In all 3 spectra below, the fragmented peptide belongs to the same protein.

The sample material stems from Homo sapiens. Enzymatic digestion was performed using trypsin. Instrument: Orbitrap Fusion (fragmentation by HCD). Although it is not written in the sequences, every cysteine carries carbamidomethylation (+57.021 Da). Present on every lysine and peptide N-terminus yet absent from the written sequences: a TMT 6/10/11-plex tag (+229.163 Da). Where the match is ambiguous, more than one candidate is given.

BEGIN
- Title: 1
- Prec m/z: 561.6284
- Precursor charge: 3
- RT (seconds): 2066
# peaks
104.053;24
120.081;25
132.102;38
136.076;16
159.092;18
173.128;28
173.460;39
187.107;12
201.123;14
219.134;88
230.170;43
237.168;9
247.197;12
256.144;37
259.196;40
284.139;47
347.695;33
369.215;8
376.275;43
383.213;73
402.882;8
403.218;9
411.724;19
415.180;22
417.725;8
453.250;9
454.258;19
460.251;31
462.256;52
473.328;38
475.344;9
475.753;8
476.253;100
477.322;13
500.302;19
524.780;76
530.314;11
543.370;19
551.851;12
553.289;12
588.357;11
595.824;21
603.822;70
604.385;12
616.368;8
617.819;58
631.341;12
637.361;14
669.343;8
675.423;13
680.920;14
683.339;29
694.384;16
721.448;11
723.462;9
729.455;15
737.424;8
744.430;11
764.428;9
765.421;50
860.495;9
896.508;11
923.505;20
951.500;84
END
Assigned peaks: y1 +L (132.102), y2 +S (219.134), b3 +AAQ (500.302), b4 +H (637.361), b5 +G (694.384), b5^2 (347.695), b6 +A (765.421), b6^2 (383.213), b7 +W (951.500), b7^2 (476.253), b8^2 +P (524.780), b9^2 +W (617.819), b10^2 +M (683.339), y2-H2O (201.123), a6 (737.424), a7 (923.505), internal VS (187.107), internal WP-CO (256.144), internal WP (284.139), internal PWM (415.180), Imm-M (104.053), Imm-W (159.092), cleaved tag (230.170)
Call: AAQHGAWPWMVSL
Conf.: 99%
Next best: none

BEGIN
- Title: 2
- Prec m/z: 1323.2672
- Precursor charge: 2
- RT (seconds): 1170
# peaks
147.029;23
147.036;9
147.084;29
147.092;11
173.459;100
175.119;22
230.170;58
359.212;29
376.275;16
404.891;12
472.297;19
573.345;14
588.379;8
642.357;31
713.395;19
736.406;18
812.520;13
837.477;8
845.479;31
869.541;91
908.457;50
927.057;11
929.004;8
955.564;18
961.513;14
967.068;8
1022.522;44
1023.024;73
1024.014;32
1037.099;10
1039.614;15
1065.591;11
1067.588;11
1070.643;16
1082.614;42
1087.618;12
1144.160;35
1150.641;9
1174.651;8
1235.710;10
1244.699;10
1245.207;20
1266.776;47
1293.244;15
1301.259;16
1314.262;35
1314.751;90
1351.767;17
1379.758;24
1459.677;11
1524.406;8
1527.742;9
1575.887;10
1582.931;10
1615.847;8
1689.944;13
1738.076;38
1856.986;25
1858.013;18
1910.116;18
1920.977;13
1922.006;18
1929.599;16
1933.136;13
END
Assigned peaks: y1 +R (175.119), y5 (642.357), y6 +A (713.395), y7 +K (1070.643), y9 +PV (1266.776), y10^2 +K (812.520), y11 +N (1738.076), y11^2 (869.541), y12^2 +N(deam) (927.057), y13 +G (1910.116), y13^2 (955.564), y14^2 +Y (1037.099), y15^2 +T (1087.618), y16^2 +I (1144.160), b1 +E (359.212), b2 +I (472.297), b3 +T (573.345), b4 +Y (736.406), b6 +GN(deam) (908.457), b8 +NK (1379.758), b10 +PV (1575.887), b11 +K (1933.136), b11^2 (967.068), a8 (1351.767), p-H2O^2 (1314.262), p-NH3^2 (1314.751), cleaved tag (230.170)
Call: EITYGN(deam)NKPVKAPLQER
Conf.: 99%
Next best: none

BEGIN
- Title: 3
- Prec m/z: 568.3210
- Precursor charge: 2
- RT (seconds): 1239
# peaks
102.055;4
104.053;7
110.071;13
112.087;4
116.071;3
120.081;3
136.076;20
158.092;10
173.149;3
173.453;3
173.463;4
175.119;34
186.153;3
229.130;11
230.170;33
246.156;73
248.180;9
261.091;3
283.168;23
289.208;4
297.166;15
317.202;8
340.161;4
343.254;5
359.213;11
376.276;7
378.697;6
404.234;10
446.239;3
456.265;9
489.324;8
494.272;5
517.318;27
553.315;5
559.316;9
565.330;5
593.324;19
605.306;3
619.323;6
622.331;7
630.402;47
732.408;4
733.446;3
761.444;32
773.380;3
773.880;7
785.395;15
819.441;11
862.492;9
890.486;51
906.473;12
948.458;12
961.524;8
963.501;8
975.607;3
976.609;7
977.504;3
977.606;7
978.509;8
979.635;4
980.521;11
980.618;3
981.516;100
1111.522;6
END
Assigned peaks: y1 +R (175.119), y2 +A (246.156), y5 +LME (619.323), y6 +I (732.408), y7 +S (819.441), b1 +S (317.202), b2 +S (404.234), b3 +I (517.318), b4 +L (630.402), b5 +M (761.444), b6 +E (890.486), b7 +A (961.524), y1-NH3 (158.092), y2-NH3 (229.130), a1 (289.208), a3 (489.324), a5 (733.446), a6 (862.492), p-H2O^2 (559.316), internal ME (261.091), Imm-E (102.055), Imm-M (104.053), Imm-R-NH3 (112.087), cleaved tag (230.170)
Call: SSILMEAR
Conf.: 99%
Next best: none

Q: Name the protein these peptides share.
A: Acrosin (ACR, P10323).

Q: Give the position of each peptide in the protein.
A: AAQHGAWPWMVSL (48-60), EITYGNNKPVKAPLQER (107-123), SSILMEAR (193-200).

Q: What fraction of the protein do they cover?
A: The covered part amounts to 38 of 421 residues (9%).